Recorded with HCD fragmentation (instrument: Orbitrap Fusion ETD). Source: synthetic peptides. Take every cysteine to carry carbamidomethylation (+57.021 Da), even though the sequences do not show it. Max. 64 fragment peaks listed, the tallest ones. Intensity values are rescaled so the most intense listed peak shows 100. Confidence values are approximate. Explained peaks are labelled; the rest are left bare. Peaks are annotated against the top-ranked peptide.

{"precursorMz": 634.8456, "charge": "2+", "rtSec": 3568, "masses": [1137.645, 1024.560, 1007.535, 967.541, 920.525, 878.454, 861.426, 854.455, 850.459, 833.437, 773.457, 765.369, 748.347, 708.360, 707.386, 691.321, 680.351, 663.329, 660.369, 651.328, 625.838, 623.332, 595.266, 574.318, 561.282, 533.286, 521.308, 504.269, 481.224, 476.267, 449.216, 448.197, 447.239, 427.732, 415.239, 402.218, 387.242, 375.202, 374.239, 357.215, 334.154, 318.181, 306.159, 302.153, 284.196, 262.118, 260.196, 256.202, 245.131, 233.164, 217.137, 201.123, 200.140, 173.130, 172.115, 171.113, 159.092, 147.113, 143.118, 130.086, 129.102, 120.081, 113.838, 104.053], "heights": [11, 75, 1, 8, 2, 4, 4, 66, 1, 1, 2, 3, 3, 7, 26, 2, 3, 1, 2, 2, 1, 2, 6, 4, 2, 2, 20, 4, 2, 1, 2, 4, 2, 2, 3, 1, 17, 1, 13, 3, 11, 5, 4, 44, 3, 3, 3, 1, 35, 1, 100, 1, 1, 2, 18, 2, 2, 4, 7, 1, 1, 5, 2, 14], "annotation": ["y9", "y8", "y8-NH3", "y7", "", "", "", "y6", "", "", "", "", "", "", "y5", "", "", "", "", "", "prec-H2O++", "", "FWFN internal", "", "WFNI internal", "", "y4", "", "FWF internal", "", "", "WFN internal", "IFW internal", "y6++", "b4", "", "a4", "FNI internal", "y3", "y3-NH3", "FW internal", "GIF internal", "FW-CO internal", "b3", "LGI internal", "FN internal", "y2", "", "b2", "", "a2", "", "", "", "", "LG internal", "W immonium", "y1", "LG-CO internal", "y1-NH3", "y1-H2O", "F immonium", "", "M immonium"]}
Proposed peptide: MLGIFWFNIK
Certainty: 0.99
Chemical formula: C64H93N13O12S | Precursor mass error: -1.6 ppm | Intensity explained: 87% | Cleavages seen: 9 of 9 | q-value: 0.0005 | Measured neutral mass: 1267.677 Da | Stretches of unproven order: none